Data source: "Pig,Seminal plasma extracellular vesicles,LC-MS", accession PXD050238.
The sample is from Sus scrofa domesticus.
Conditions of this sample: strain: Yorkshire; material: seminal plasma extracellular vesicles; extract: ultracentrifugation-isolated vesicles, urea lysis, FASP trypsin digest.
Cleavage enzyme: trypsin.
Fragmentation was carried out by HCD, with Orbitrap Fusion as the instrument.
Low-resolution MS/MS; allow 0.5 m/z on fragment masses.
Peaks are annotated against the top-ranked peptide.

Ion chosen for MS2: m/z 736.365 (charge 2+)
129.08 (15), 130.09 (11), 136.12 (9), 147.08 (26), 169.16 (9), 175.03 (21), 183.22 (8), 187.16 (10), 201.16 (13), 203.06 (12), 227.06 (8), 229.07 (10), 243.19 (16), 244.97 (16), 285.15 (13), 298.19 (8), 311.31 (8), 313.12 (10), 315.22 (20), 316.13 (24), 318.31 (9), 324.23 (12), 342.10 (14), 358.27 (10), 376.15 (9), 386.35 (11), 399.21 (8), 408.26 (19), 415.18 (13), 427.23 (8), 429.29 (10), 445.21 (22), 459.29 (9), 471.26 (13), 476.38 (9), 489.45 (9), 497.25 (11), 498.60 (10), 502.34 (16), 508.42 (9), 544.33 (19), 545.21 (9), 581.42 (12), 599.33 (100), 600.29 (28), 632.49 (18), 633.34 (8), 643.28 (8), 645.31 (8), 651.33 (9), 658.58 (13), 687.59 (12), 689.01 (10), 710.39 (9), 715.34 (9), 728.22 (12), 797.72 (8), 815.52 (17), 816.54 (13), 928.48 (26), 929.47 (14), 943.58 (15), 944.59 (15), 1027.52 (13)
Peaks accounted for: y5 599.33 | y5 isotope 600.29 | y1 147.08 | y8 928.48 | b3 316.13 | b4 445.21 | a2 175.03 | y7^2 408.26 | b5 544.33 | y7 815.52 | y4 502.34 | y1-H2O 129.08 | y8 isotope 929.47 | y9 1027.52 | b2 203.06 | y6-H2O 710.39 | b4-H2O 427.23 | b3-H2O 298.19
Putative peptide: SDIEVISEPPEEK, near certain
Mods: none | Chemical formula: C63H102N14O26 | Matched intensity: 44% | Bond coverage: 8 of 12 | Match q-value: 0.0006 | Neutral mass: 1470.715 Da